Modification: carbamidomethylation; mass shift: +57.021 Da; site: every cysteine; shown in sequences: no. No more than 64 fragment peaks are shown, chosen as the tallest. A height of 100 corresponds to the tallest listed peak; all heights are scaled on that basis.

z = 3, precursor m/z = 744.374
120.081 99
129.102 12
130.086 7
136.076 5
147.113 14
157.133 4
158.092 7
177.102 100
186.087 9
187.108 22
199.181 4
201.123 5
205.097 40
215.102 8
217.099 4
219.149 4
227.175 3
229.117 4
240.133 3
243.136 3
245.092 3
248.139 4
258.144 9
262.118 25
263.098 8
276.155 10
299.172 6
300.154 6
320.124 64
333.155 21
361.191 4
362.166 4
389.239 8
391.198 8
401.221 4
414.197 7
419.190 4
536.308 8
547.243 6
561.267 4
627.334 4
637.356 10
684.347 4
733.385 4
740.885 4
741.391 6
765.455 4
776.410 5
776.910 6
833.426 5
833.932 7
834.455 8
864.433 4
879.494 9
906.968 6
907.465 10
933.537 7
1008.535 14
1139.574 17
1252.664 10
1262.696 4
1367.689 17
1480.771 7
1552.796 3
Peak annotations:
120.081  Imm-F
129.102  y1-H2O
130.086  y1-NH3
147.113  y1
158.092  int. NA-CO
177.102  a2
186.087  int. NA
187.108  int. DV-CO
201.123  int. LD-CO
205.097  b2
215.102  int. DV
229.117  int. LD
243.136  int. LE
258.144  y2-H2O
262.118  int. FN
276.155  y2
299.172  int. NAL
300.154  int. ALD
320.124  b3
333.155  int. FNA
389.239  y3
391.198  a4
414.197  int. NALD
419.190  b4
536.308  y4
637.356  y5
684.347  y11²⁺
740.885  y12²⁺
741.391  y12²⁺+i
765.455  y6
776.410  y13²⁺
776.910  y13²⁺+i
833.426  y14²⁺
833.932  y14²⁺+i
864.433  b8
879.494  y7
906.968  y15²⁺
907.465  y15²⁺+i
1008.535  y8
1139.574  y9
1252.664  y10
1367.689  y11
1480.771  y12
Proposed sequence: GFDVFNALDLMENKTFLEK
Conf.: 0.99
Calculated monoisotopic mass: 2230.0980 Da
Intensity explained: 87%
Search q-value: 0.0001
Stretches of unproven order: G1-F2

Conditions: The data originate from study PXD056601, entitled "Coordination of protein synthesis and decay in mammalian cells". The sample was obtained from Mus musculus. Digestion enzyme: trypsin. Run on Orbitrap Exploris 480, fragmented with HCD.